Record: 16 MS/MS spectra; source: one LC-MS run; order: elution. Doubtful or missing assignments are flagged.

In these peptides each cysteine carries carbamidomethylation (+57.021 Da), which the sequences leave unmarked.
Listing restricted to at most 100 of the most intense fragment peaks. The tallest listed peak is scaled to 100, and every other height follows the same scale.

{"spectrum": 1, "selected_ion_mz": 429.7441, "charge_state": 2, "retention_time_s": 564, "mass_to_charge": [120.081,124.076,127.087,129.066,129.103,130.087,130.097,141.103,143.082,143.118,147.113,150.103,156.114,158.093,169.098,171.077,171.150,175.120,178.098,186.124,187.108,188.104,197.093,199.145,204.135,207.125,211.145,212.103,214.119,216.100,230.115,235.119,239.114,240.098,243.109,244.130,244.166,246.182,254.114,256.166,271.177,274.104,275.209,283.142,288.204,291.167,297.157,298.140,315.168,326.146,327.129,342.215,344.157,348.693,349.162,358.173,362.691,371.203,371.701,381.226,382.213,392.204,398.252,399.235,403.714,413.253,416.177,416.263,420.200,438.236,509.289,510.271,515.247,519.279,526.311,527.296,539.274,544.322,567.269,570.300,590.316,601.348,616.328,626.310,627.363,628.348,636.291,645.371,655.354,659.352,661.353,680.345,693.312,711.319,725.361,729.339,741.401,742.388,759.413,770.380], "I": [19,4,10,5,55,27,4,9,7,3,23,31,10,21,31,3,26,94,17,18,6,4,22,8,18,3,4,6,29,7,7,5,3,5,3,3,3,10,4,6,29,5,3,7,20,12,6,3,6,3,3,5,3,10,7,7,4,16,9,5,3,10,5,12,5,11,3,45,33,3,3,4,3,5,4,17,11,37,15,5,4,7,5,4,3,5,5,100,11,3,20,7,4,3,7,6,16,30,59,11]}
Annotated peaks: y1 +R at 175.120, y2 +L at 288.204, y3 +Q at 416.263, y4 +Q at 544.322, y5 +T at 645.371, y6 +N at 759.413, b2 +VN at 214.119, b3 +T at 315.168, y1-NH3 at 158.093, y2-NH3 at 271.177, y3-H2O at 398.252, y3-NH3 at 399.235, y4-H2O at 526.311, y4-NH3 at 527.296, y5-H2O at 627.363, y5-NH3 at 628.348, y6-H2O at 741.401, y6-NH3 at 742.388, y6-H2O++ at 371.203, y6-NH3++ at 371.701, b2-NH3 at 197.093, b3-H2O at 297.157, b3-NH3 at 298.140, a2 at 186.124, internal NT-CO at 188.104, internal TQ-H2O at 212.103, internal NT at 216.100, internal TQ at 230.115, internal NTQ-H2O at 326.146, internal NTQ at 344.157, internal TQQ at 358.173
Best match: VNTQQLR
ID confidence: high, 98%
Elemental formula: C35H63N13O12 | Error: +2.0 ppm | Bond coverage: 6 of 6 | Precursor neutral mass: 857.474 Da

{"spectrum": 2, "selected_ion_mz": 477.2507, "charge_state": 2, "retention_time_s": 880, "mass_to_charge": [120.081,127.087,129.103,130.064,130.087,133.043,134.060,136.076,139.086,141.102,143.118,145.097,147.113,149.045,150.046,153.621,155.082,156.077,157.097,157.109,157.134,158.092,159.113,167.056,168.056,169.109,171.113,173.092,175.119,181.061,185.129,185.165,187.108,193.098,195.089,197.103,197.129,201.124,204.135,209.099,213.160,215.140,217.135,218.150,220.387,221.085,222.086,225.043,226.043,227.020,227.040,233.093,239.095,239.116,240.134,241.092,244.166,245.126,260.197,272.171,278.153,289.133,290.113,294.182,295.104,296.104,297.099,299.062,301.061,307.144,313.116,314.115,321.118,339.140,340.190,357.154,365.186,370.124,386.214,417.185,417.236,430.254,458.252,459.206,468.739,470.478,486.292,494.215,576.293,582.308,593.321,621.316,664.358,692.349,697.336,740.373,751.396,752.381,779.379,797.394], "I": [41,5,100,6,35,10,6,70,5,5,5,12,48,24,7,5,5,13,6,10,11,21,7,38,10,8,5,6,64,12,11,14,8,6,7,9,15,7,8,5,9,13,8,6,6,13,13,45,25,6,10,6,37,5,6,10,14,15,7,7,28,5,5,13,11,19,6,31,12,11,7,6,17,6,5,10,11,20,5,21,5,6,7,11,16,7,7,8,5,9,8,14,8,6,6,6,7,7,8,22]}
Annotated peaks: y1 +R at 175.119, y6 at 740.373, y7 +G at 797.394, b4 at 458.252, b5 +Y at 621.316, b6 +A at 692.349, b7 +S at 779.379, y1-H2O at 157.109, y1-NH3 at 158.092, y2-NH3 at 245.126, b2-NH3 at 197.103, a4 at 430.254, a5 at 593.321, a6 at 664.358, parent-NH3++ at 468.739, immonium F at 120.081, immonium Y at 136.076
Best match: RGPFYASR
ID confidence: fairly high, 90%
Elemental formula: C43H64N14O11 | Error: -1.1 ppm | Bond coverage: 6 of 7 | Precursor neutral mass: 952.487 Da

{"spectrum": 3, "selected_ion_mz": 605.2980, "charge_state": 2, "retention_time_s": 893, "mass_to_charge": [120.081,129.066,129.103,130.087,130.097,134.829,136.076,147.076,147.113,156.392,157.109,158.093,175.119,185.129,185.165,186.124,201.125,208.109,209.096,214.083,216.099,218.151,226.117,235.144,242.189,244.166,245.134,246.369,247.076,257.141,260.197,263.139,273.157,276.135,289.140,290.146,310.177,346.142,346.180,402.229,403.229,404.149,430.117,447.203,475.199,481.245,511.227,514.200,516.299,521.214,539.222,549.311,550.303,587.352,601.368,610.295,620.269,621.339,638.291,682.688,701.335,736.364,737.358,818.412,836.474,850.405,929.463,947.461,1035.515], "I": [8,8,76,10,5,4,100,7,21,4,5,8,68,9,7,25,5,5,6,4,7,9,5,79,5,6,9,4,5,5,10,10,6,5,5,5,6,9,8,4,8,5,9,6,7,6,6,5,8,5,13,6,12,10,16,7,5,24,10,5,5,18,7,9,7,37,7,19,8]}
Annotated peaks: y1 +R at 175.119, y2 +D at 290.146, y3 +I at 403.229, y4 +F at 550.303, y5 +A at 621.339, y6 +D at 736.364, y7 +N at 850.405, y9 +GK at 1035.515, y1-H2O at 157.109, y1-NH3 at 158.093, y8-NH3++ at 481.245, b3-H2O at 214.083, a2 at 147.076, internal SGK at 273.157, immonium F at 120.081
Best match: SSGKNDAFIDR
ID confidence: high, 99%
Elemental formula: C50H80N16O19 | Error: +2.4 ppm | Bond coverage: 8 of 10 | Precursor neutral mass: 1208.581 Da

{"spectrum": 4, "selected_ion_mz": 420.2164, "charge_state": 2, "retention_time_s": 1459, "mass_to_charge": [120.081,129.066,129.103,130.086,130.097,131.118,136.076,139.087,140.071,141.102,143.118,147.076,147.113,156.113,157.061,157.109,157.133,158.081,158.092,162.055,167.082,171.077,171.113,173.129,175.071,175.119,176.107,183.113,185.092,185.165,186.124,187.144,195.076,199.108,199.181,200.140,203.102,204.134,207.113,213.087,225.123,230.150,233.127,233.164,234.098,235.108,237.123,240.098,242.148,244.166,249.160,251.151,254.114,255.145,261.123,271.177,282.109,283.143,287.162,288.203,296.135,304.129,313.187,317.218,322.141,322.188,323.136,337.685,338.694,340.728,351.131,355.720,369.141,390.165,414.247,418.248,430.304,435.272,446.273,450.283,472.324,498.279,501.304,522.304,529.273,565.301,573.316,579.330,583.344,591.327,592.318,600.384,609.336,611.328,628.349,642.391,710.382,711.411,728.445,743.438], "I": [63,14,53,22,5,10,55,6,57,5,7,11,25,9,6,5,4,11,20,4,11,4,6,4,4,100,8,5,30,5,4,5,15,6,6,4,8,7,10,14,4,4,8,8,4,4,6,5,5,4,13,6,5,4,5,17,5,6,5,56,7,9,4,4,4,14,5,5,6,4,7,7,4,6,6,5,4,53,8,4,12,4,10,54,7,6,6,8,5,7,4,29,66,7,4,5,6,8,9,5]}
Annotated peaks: y1 +R at 175.119, y2 +L at 288.203, y3 +F at 435.272, y4 +S at 522.304, y5 +S at 609.336, y6 +T at 710.382, y1-H2O at 157.109, y1-NH3 at 158.092, y2-NH3 at 271.177, y3-NH3 at 418.248, y5-H2O at 591.327, b2-H2O at 213.087, a2 at 203.102, internal SSF-H2O at 304.129, internal SSF at 322.141, immonium F at 120.081
Best match: ETSSFLR
ID confidence: high, 98%
Elemental formula: C36H58N10O13 | Error: -0.3 ppm | Bond coverage: 6 of 6 | Precursor neutral mass: 838.418 Da

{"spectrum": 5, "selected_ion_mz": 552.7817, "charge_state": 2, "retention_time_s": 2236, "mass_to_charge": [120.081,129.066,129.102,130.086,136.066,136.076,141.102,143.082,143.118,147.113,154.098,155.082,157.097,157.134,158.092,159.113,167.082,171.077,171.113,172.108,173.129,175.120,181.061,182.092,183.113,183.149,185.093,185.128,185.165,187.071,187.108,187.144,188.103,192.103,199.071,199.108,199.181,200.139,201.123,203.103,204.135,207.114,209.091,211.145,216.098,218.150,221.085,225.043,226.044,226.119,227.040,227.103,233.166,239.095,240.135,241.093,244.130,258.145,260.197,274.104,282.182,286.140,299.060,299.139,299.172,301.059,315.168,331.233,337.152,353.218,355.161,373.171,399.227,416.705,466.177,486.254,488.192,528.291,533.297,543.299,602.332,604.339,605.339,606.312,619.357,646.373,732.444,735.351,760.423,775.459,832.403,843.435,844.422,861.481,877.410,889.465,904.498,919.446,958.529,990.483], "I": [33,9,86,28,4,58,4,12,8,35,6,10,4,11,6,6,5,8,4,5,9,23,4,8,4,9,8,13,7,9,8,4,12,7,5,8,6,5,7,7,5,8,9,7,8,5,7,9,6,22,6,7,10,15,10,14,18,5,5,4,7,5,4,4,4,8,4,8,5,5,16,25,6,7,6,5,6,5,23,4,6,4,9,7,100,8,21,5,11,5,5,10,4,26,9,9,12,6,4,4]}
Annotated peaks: y1 +K at 147.113, y2 +L at 260.197, y3 +A at 331.233, y5 +SD at 533.297, y6 +I at 646.373, y7 +N at 760.423, y8 +E at 889.465, b2 +NT at 216.098, y1-H2O at 129.102, y1-NH3 at 130.086, y5-H2O++ at 258.145, b2-NH3 at 199.071, a2 at 188.103
Best match: NTENISDALK
ID confidence: fairly high, 90%
Elemental formula: C45H77N13O19 | Error: +2.7 ppm | Bond coverage: 7 of 9 | Precursor neutral mass: 1103.549 Da

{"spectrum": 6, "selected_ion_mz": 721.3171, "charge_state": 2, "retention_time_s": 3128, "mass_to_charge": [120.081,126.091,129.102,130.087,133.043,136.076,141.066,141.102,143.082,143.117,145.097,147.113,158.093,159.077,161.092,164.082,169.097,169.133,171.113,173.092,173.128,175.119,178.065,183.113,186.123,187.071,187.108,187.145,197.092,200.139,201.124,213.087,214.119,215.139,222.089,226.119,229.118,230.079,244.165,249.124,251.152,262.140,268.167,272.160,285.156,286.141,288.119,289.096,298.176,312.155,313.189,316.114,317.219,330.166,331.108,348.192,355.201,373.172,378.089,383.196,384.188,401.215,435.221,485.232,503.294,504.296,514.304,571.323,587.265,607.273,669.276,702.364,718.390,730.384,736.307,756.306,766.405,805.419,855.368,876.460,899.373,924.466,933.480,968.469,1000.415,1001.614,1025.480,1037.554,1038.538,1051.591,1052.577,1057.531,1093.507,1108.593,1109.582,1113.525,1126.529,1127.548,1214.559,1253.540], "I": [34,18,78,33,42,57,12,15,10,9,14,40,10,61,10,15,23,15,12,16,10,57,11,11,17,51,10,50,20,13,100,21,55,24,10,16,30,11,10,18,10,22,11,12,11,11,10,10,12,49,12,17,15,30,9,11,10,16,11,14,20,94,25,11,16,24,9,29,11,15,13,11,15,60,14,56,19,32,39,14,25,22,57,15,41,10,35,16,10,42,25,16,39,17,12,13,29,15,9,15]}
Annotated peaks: no ion series assigned
Best match: unknown
Precursor neutral mass: 1440.620 Da
Several fragments fit a peptide of similar m/z: DITLTYEGDSSNK (2+), giving y1 at 147.113, b2 at 229.118, b3 at 330.166, y4 at 435.221, y7 at 736.307, y8 at 899.373, y11 at 1214.559

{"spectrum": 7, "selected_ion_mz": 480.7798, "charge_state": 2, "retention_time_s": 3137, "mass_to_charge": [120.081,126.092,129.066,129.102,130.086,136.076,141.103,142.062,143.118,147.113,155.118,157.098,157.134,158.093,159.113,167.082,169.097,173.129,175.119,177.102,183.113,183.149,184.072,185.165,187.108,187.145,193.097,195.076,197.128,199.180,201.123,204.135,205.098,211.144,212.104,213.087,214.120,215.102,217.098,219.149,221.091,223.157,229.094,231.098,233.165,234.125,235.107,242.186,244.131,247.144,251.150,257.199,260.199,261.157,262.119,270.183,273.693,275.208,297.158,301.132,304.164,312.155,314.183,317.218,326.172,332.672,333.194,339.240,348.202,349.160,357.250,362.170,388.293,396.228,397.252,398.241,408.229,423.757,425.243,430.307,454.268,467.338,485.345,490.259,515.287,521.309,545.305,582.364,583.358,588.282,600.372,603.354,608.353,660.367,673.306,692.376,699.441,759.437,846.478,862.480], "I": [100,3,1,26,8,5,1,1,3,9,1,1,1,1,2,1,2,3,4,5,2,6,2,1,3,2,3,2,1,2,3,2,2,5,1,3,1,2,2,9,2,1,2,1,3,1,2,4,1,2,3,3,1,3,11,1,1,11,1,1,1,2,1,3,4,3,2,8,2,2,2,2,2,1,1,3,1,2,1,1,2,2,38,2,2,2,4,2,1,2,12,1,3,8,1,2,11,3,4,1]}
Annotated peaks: no ion series assigned
Best match: not identified
Precursor neutral mass: 959.545 Da

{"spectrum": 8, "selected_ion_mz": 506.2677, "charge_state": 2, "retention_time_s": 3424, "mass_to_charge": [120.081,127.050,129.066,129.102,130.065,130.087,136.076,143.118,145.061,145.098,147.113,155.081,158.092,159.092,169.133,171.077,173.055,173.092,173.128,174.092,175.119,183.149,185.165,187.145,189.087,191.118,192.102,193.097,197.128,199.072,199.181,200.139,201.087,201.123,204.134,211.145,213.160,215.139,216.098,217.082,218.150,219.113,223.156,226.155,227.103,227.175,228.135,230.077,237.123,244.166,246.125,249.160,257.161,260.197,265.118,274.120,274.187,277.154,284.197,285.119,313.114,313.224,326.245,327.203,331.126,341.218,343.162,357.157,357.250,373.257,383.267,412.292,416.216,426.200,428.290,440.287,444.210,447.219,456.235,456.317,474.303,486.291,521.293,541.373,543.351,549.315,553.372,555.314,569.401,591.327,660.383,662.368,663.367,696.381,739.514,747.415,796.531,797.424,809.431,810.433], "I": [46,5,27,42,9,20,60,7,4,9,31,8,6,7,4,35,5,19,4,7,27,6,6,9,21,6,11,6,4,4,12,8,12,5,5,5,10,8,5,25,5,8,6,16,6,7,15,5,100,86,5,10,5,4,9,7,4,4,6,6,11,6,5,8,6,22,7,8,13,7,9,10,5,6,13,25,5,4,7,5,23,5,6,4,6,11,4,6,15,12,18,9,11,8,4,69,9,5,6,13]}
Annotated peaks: y1 +R at 175.119, y2 +V at 274.187, y3 +V at 373.257, y4 +T at 474.303, y5 +W at 660.383, y6 +S at 747.415, b2 +TY at 265.118, y1-NH3 at 158.092, y2-NH3 at 257.161, a2 at 237.123, immonium Y at 136.076, immonium W at 159.092
Best match: TYSWTVVR
ID confidence: fairly high, 95%
Elemental formula: C47H70N12O13 | Error: +2.3 ppm | Bond coverage: 6 of 7 | Precursor neutral mass: 1010.521 Da

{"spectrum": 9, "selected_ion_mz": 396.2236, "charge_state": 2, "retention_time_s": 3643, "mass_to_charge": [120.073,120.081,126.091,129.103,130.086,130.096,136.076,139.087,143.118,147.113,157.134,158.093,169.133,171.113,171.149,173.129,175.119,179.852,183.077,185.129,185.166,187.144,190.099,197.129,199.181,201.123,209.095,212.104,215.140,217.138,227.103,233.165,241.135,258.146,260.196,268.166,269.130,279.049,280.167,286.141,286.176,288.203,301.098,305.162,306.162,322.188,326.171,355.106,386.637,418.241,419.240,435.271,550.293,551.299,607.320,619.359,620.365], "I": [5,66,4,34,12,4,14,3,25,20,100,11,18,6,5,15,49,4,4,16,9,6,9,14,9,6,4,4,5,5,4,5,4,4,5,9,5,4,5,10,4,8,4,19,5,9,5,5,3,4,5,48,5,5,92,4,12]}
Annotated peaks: y1 +R at 175.119, y2 +F at 322.188, y3 +I at 435.271, y4 +D at 550.293, y5 +G at 607.320, b2 +AI at 185.129, y1-NH3 at 158.093, y2-NH3 at 305.162, y3-NH3 at 418.241, a2 at 157.134, internal IG-CO at 143.118, internal IG at 171.113, internal IGD at 286.141, immonium F at 120.081
Best match: AIGDIFR
ID confidence: fairly high, 85%
Also possible: something unlisted [very low, 15%]
Elemental formula: C36H58N10O10 | Error: -1.4 ppm | Bond coverage: 5 of 6 | Precursor neutral mass: 790.433 Da

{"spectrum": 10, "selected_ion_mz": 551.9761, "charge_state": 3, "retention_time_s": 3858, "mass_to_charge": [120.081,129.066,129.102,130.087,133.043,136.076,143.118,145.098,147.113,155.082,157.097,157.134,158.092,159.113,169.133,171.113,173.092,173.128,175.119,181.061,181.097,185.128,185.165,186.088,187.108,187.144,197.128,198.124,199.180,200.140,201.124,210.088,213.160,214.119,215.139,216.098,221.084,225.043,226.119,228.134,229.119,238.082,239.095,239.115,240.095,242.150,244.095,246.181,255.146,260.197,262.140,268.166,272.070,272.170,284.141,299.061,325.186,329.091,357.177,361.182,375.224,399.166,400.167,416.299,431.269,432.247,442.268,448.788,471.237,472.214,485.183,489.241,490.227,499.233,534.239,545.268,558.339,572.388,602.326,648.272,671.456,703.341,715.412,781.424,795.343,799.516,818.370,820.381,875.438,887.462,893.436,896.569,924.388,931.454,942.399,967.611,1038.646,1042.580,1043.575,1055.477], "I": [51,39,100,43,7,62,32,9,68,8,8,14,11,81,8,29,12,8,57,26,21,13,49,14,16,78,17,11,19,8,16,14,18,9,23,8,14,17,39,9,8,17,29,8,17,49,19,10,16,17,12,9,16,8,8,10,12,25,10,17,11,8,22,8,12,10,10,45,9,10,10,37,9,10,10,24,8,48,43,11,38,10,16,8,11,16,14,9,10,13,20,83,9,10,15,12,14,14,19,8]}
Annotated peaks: y1 +R at 175.119, y3 +LK at 416.299, y5 +GV at 572.388, y6 +V at 671.456, y7 +Q at 799.516, y8 +P at 896.569, y8++ at 448.788, y9 +A at 967.611, y10 +A at 1038.646, y1-NH3 at 158.092, y3-NH3++ at 200.140, b2-H2O at 272.070, b3-H2O at 329.091, b5-H2O at 485.183, immonium C(cam) at 133.043
Best match: ECGVGLAAPQVGVLKR
ID confidence: high, 99%
Elemental formula: C71H124N22O21S | Error: +2.0 ppm | Bond coverage: 8 of 15 | Precursor neutral mass: 1652.906 Da

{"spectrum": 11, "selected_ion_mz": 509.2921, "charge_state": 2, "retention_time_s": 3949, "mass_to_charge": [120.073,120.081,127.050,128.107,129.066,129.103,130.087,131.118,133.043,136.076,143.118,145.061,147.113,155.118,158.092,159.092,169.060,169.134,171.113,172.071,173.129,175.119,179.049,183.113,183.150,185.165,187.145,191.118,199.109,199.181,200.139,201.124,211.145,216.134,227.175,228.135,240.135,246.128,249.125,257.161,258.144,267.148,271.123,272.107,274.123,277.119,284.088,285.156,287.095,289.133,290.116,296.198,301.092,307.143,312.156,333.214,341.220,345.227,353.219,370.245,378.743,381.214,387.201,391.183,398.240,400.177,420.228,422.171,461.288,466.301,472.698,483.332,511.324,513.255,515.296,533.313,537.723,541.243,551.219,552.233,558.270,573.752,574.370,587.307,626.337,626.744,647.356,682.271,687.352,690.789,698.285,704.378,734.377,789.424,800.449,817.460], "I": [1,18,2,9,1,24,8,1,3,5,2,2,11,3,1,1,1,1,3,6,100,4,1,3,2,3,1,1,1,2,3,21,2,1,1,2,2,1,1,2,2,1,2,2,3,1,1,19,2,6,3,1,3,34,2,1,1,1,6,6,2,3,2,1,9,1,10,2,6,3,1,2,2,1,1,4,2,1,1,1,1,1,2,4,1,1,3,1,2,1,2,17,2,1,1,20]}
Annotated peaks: y1 +K at 147.113, y2 +C at 307.143, y3 +L at 420.228, b2 +GL at 171.113, b3 +G at 228.135, b4 +L at 341.220, b5 +G at 398.240, b6 +L at 511.324, y1-H2O at 129.103, y1-NH3 at 130.087, y2-H2O at 289.133, y2-NH3 at 290.116, a2 at 143.118, a3 at 200.139, a5 at 370.245, a6 at 483.332, immonium C(cam) at 133.043
Best match: GLGLGLSLCK
ID confidence: fairly high, 95%
Elemental formula: C44H80N12O13S | Error: +0.8 ppm | Bond coverage: 8 of 9 | Precursor neutral mass: 1016.570 Da

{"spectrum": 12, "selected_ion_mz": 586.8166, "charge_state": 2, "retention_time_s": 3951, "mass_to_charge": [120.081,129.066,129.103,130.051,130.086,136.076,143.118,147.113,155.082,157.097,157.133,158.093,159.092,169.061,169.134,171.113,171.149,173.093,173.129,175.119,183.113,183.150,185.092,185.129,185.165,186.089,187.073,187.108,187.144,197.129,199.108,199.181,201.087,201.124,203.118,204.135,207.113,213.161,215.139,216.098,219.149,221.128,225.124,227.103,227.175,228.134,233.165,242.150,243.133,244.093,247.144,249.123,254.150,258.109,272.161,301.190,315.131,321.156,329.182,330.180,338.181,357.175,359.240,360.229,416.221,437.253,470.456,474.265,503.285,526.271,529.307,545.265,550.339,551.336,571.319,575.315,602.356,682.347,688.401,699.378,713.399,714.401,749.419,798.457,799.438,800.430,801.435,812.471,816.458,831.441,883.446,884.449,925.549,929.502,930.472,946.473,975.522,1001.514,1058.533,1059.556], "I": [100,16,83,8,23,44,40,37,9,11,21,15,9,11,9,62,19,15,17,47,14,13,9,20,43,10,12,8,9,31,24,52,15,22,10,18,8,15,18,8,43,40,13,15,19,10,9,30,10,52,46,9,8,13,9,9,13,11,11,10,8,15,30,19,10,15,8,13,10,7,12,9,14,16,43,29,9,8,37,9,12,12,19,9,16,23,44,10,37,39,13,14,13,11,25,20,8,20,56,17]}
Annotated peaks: y1 +R at 175.119, y3 +AL at 359.240, y4 +D at 474.265, y5 +T at 575.315, y6 +L at 688.401, y7 +Q at 816.458, b3 +GGE at 244.093, b4 +I at 357.175, b7 +QLT at 699.378, y1-NH3 at 158.093, y7-H2O at 798.457, y7-NH3 at 799.438, b7-NH3 at 682.347, a3 at 216.098, a4 at 329.182
Best match: GGEIQLTDALR
ID confidence: fairly high, 95%
Elemental formula: C49H85N15O18 | Error: -0.9 ppm | Bond coverage: 7 of 10 | Precursor neutral mass: 1171.619 Da

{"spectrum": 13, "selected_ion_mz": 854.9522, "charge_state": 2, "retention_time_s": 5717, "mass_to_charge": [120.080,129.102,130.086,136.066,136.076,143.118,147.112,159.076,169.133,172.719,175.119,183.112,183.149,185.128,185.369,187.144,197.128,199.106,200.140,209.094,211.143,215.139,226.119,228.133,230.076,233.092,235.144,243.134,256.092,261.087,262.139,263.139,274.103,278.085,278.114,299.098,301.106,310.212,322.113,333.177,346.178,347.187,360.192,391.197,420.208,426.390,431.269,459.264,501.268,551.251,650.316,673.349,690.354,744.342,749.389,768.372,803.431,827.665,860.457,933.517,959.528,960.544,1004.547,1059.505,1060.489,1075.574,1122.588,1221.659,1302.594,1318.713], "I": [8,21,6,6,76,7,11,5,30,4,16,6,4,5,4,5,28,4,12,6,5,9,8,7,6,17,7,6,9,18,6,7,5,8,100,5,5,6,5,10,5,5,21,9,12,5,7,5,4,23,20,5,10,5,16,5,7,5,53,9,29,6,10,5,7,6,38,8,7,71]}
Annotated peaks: y1 +R at 175.119, y6 at 690.354, y7 +L at 803.431, y8 +G at 860.457, y9 +V at 959.528, y10 +Y at 1122.588, y11 +V at 1221.659, y12 +P at 1318.713, b2 +YN at 278.114, b3 +I at 391.197, b2-NH3 at 261.087, internal PV-CO at 169.133, internal IP-CO at 183.149, internal PV at 197.128, internal NI-CO at 200.140, internal IP at 211.143, internal NI at 228.133, internal VY-CO at 235.144, internal VY at 263.139, internal IPV at 310.212, internal PVY at 360.192, internal PVYV at 459.264, immonium Y at 136.076
Best match: YNIPVYVGLSNSNIR
ID confidence: high, 99%
Elemental formula: C77H121N21O23 | Error: -2.7 ppm | Bond coverage: 9 of 14 | Precursor neutral mass: 1707.890 Da

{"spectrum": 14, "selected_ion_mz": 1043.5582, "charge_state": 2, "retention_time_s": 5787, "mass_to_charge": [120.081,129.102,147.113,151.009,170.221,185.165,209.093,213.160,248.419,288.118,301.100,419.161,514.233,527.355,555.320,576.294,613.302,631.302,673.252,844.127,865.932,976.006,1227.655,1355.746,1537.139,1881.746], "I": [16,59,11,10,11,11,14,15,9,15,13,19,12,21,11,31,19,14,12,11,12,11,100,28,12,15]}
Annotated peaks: no ion series assigned
Best match: none found
Precursor neutral mass: 2085.102 Da

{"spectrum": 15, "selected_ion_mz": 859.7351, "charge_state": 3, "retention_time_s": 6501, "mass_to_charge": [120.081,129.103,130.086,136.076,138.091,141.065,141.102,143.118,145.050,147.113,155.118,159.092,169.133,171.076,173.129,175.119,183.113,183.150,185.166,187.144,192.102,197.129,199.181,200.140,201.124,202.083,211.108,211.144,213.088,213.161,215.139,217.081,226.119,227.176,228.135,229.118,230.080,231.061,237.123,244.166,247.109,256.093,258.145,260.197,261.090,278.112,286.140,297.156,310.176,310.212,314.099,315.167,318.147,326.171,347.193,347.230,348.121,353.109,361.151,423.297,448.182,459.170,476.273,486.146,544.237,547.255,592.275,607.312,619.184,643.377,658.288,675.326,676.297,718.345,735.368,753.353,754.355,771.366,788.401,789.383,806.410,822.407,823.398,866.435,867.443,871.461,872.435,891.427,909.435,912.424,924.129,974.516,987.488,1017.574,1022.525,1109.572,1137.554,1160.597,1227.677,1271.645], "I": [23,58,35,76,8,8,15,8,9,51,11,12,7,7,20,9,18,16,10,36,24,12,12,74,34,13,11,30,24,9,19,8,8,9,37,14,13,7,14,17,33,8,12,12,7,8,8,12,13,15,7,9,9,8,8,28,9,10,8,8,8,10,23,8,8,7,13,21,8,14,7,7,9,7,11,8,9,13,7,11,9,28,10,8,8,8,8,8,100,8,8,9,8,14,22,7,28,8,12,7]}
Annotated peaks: no ion series assigned
Best match: not identified
Precursor neutral mass: 2576.183 Da

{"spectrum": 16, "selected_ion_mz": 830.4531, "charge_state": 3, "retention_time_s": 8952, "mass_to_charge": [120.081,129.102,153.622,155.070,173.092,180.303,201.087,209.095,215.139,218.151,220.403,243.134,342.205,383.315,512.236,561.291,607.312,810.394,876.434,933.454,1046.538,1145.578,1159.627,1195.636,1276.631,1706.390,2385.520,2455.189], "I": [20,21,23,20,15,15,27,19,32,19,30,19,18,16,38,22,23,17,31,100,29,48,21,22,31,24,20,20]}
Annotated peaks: no ion series assigned
Best match: unassigned
Precursor neutral mass: 2488.337 Da

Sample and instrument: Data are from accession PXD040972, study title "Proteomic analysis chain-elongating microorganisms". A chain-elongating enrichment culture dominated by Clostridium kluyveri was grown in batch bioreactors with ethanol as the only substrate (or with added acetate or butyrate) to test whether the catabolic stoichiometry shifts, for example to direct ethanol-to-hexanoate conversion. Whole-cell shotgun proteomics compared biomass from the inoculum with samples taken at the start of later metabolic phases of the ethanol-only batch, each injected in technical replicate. Conditions of this sample: organism: Clostridium kluyveri-dominated enrichment culture; material: cell pellet; medium: mineral medium. The proteins were cleaved with trypsin. Tandem mass spectra were obtained on Q Exactive by means of HCD fragmentation.